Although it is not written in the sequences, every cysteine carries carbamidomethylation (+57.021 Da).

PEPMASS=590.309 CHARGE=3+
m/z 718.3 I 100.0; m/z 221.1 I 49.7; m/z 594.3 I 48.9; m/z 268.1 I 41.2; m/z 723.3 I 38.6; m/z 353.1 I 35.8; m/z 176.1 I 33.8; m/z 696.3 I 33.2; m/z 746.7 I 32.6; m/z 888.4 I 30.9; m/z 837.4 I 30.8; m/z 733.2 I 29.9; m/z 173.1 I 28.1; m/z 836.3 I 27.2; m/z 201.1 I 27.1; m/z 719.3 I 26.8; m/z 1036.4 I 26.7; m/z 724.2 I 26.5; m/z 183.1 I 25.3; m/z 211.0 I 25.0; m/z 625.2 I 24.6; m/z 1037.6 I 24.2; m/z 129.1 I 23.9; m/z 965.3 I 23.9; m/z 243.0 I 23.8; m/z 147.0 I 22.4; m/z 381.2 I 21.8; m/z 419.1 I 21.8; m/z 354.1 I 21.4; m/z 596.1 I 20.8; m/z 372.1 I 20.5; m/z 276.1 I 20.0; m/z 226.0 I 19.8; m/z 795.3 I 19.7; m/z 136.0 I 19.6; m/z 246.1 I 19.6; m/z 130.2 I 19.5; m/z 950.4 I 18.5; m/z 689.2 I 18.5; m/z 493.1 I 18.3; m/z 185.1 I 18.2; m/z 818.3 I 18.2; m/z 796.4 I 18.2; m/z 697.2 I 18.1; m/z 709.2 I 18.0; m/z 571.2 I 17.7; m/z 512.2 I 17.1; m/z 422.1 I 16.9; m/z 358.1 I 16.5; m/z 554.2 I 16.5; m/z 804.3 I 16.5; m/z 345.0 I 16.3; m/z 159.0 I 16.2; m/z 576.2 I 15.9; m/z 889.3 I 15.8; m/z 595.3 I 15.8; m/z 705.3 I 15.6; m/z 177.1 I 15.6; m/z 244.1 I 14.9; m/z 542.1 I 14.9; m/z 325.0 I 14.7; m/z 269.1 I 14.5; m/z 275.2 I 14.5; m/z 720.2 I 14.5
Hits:
#1 FTNQEIAEIETAFKK [0.99]
PTMs: none; Source protein: TauD/TfdA-like domain-containing protein (Tery_3124, Q10ZR8); Position in protein: 29-43; Order not shown by the fragments: F1-I6
Peak identities:
a2 221.1
y5 594.3
y6 723.3
b6 733.2
y7 836.3
y9 1036.4
y8 965.3
y1 147.0
y4 493.1
y3 422.1
b7 804.3
b3-H2O 345.0
y5-H2O 576.2
y5 M+1 595.3
y2 275.2

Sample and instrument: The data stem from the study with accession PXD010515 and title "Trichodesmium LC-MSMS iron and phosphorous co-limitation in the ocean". The biological source of the sample is Trichodesmium erythraeum IMS101. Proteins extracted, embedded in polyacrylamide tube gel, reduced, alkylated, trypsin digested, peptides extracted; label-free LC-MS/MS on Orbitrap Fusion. Sample conditions: strain: IMS101. Digestion was done with trypsin. Acquisition instrument: Orbitrap Fusion. Fragment m/z values are accurate only to about 0.5.